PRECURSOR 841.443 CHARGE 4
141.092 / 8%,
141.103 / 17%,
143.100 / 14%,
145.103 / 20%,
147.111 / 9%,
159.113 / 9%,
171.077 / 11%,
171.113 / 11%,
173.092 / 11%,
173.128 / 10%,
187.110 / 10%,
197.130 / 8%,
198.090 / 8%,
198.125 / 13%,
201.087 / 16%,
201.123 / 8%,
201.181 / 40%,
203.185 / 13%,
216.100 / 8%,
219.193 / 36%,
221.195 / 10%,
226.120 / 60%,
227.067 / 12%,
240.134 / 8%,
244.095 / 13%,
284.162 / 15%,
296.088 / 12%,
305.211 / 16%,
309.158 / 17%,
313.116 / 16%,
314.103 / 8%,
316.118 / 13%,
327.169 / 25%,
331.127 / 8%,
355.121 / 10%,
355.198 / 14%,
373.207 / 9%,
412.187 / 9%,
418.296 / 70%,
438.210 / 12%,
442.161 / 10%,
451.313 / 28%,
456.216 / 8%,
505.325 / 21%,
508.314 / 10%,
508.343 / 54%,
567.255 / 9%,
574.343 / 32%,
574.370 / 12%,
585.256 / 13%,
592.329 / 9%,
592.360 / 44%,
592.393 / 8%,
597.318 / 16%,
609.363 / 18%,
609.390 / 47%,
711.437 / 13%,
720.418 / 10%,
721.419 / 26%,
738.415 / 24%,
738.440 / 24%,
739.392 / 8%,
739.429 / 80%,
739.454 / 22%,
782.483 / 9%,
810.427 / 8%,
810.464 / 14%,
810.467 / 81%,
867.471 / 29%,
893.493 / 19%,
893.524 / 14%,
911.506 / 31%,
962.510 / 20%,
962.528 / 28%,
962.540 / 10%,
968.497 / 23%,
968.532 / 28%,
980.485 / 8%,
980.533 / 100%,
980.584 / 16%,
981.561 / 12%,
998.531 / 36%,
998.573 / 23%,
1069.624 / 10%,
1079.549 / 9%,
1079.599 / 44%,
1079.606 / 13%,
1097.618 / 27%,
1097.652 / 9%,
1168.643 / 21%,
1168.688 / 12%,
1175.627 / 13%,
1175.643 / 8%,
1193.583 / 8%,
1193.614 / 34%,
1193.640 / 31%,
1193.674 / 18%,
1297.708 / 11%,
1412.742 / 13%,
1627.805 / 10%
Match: (itraq8)-LSSFATSVAEDQSVASLTAPQTEETGK(itraq8), very high
Monoisotopic mass: 3361.7350 Da | Bond coverage: 19 of 26 | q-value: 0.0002 | Protein: Microtubule associated protein 1A (MAP1A, A0ABI7Z5R3) | Neutral mass: 3361.743 Da | Order not shown by the fragments: Q12-S13, V14-A19, P20-Q21
Ions assigned: 451.313 is y1 | 508.343 is y2 | 609.390 is y3 | 738.440 is y4 | 867.471 is y5 | 968.532 is y6 | 1193.640 is y8 | 597.318 is y8^2 | 418.296 is b1 | 505.325 is b2 | 592.360 is b3 | 739.429 is b4 | 810.467 is b5 | 911.506 is b6 | 998.531 is b7 | 1097.618 is b8 | 1168.643 is b9 | 1297.708 is b10 | 1412.742 is b11 | 1627.805 is b13 | 720.418 is y4-H2O | 1079.549 is y7-NH3 | 1175.627 is y8-H2O | 810.427 is y13-NH3^2 | 574.343 is b3-H2O | 721.419 is b4-H2O | 893.493 is b6-H2O | 980.533 is b7-H2O | 1079.606 is b8-H2O | 711.437 is a4 | 1069.624 is a8 | 159.113 is int(SV-CO) | 171.113 is int(VA) | 173.092 is int(AT) | 173.128 is int(SL-CO) | 187.110 is int(SV) | 198.125 is int(PQ-CO) | 201.087 is int(AE) | 201.123 is int(SL) | 226.120 is int(PQ) | 309.158 is int(PQT-H2O) | 313.116 is int(DQS-H2O) | 327.169 is int(PQT) | 331.127 is int(DQS) | 373.207 is int(ASLT) | 305.211 is intact tag

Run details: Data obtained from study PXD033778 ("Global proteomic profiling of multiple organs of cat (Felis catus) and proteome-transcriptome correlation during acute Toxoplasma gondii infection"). Derived from Felis catus. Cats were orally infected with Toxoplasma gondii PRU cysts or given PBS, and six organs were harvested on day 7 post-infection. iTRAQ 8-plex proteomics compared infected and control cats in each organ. Conditions of this sample: time: 7 days post-infection. The enzyme used for digestion was trypsin. Mass spectrometer: TripleTOF 5600.